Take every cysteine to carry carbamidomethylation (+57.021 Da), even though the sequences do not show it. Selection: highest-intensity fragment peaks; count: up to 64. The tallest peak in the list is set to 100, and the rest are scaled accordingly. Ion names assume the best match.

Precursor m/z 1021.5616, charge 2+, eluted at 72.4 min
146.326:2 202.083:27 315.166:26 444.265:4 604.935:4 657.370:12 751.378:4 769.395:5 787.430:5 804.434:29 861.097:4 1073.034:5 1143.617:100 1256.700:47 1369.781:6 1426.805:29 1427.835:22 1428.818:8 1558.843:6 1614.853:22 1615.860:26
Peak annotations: none
Suggested sequence: unknown
Measured neutral mass: 2041.109 Da

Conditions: Peptides were generated by digestion with trypsin. The instrument in this experiment was Q Exactive HF; ions were fragmented by HCD.